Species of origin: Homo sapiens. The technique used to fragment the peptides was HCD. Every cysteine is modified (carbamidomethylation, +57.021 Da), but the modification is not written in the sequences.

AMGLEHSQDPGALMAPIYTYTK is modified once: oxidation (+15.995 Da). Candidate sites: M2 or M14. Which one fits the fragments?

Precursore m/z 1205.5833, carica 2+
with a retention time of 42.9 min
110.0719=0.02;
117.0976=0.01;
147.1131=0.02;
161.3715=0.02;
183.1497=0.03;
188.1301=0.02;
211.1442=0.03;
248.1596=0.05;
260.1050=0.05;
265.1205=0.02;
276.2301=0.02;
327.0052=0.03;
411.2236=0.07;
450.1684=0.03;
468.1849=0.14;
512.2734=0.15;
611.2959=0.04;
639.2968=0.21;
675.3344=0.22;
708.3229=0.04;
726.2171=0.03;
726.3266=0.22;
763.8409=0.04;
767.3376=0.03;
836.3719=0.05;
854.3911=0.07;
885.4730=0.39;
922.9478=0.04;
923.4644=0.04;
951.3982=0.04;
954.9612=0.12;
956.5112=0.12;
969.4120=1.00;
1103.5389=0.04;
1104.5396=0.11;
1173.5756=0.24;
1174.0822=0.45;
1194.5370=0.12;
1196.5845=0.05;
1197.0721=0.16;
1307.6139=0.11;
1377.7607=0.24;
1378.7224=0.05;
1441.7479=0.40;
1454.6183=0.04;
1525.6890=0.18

b7 at 726.3266, b9 at 969.4120 and y13 at 1441.7479 can be matched with the modification on M14, but not with it on M2. M14 carries the modification: AMGLEHSQDPGALM(ox)APIYTYTK.

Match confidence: secure
Marked peaks: {"147.11": "y1 +K", "248.16": "y2 +T", "411.22": "y3 +Y", "512.27": "y4 +T", "675.33": "y5 +Y", "885.47": "y7 +PI", "956.51": "y8 +A", "1103.54": "y9 +M(ox)", "1441.75": "y13", "954.96": "y17^2", "1104.54": "y20^2 +GLE", "260.11": "b3 +AMG", "639.30": "b6 +LEH", "726.33": "b7 +S", "854.39": "b8 +Q", "969.41": "b9 +D", "1194.54": "b12 +PGA", "1307.61": "b13 +L", "1454.62": "b14 +M(ox)", "1525.69": "b15 +A", "708.32": "b7-18", "836.37": "b8-18", "951.40": "b9-18", "611.30": "a6", "1173.58": "prec-64^2", "1196.58": "prec-18^2", "1197.07": "prec-17^2", "183.15": "int PI-28", "211.14": "int PI", "265.12": "int YT", "468.18": "int HSQD", "110.07": "immonium H", "1174.08": "prec-64^2 isotope"}